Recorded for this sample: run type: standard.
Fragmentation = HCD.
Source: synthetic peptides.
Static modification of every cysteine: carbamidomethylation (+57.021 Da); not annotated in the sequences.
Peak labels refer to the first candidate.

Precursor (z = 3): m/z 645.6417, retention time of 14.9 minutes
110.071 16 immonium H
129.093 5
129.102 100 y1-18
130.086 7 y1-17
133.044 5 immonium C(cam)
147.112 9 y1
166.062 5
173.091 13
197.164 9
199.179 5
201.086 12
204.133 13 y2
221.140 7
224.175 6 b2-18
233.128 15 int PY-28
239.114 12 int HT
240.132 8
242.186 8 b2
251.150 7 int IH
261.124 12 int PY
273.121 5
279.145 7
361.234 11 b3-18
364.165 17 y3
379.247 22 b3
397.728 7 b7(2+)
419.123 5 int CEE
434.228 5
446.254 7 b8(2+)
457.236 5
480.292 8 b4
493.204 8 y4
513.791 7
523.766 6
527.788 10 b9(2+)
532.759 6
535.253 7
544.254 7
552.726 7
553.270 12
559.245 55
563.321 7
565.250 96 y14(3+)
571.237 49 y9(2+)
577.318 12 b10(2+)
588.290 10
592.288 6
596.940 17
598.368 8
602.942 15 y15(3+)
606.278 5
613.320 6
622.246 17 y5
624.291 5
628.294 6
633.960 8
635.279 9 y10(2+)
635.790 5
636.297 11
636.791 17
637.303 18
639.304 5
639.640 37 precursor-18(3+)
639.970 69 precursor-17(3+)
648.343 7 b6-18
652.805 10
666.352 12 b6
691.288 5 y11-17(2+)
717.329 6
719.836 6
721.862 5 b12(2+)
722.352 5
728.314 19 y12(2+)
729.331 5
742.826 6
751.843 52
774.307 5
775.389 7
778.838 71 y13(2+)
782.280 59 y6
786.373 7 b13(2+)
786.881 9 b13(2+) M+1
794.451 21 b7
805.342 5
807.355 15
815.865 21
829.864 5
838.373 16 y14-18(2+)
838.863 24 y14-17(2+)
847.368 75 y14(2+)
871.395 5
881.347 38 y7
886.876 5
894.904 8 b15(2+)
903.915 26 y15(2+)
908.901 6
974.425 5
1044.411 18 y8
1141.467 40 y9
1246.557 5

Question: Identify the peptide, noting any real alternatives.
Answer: KIHTGEKPYVCEECGK
ID confidence: 0.99